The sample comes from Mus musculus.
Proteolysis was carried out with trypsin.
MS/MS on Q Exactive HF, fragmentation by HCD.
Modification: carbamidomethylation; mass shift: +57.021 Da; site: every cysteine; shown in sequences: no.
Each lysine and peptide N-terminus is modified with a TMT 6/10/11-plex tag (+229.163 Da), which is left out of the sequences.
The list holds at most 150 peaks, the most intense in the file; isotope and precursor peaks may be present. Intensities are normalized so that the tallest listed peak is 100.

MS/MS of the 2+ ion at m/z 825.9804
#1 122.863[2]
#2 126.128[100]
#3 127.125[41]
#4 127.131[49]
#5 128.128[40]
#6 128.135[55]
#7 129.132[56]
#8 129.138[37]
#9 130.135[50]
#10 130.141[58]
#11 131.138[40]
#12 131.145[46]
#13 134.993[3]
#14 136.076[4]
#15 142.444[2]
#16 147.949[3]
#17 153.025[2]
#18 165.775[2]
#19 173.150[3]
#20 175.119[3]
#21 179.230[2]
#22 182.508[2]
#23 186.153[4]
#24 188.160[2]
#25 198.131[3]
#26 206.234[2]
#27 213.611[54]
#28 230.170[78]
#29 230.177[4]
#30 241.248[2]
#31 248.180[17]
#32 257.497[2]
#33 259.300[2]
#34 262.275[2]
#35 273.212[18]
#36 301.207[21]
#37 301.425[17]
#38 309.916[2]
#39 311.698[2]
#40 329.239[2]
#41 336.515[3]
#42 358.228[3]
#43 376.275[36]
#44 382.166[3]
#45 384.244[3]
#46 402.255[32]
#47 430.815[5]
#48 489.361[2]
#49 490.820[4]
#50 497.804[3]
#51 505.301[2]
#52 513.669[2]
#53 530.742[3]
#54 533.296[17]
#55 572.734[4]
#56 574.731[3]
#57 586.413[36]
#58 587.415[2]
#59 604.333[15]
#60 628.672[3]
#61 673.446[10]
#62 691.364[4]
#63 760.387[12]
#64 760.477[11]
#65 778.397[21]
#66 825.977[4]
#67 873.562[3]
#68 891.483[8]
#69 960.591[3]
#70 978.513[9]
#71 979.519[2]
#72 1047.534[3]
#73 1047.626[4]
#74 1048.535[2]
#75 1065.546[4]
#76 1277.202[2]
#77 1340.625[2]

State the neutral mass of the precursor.
1649.946 Da, the result of (m/z minus 1.00728) times 2.

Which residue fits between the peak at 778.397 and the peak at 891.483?
For a gap of 113.086, the match is leucine or isoleucine (L/I), with residue mass 113.084.

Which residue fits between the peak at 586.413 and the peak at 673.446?
The spacing comes out at 87.033. That corresponds to serine (S), residue mass 87.032.

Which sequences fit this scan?
ATMASSLSSPLK (99%)

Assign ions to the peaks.
y1 +K (376.28), y2 +L (489.36), y3 +P (586.41), y4 +S (673.45), y5 +S (760.48), y6 +L (873.56), y7 +S (960.59), y8 +S (1047.63), b1 +A (301.21), b2 +T (402.26), b3 +M (533.30), b4 +A (604.33), b5 +S (691.36), b6 +S (778.40), b7 +L (891.48), b8 +S (978.51), b9 +S (1065.55), b2-H2O (384.24), b6-H2O (760.39), b9-H2O (1047.53), a1 (273.21), a3 (505.30), parent++ (825.98), tag ion (230.17), tag reporter (126.13), tag reporter (127.13), tag reporter (127.13), tag reporter (128.13), tag reporter (128.14), tag reporter (129.13), tag reporter (129.14), tag reporter (130.14), tag reporter (130.14), tag reporter (131.14), tag reporter (131.15), y3 isotope (587.42), b8 isotope (979.52), b9-H2O isotope (1048.54)

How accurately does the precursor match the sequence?
The calculated m/z equals 825.9787; accordingly, the error equals +2.1 ppm.

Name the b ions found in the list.
b1, b2, b3, b4, b5, b6, b7, b8 and b9.

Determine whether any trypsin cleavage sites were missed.
No missed cleavages.

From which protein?
480-kDa ankyrinG (Ank3, W6PPR4), residues 1693 to 1704.